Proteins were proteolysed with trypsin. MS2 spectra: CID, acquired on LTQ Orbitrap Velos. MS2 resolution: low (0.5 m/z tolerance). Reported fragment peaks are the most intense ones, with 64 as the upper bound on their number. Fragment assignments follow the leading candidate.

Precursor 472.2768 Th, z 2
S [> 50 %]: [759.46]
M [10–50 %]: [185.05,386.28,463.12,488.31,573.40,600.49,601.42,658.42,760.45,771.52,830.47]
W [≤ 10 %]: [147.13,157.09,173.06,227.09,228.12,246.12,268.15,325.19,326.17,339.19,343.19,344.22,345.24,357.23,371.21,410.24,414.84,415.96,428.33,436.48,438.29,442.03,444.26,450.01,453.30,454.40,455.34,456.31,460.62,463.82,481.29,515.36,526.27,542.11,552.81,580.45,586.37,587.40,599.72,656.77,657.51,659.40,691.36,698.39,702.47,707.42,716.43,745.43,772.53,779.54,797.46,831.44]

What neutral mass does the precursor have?
It comes to 942.539 Da, via (m/z − 1.00728) × 2.

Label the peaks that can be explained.
147.13	y1
157.09	a2
185.05	b2
246.12	y2
345.24	y3
371.21	b4
456.31	y4-H2O
463.12	p-H2O^2+
573.40	y5
698.39	b7
702.47	y6
759.46	y7
760.45	y7 isotope
779.54	b8-H2O
797.46	b8
830.47	y8
831.44	y8 isotope

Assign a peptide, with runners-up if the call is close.
IAGEVEVVK
Estimated confidence: near certain

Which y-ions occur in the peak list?
y1, y2, y3, y5, y6, y7 and y8.

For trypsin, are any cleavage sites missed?
No.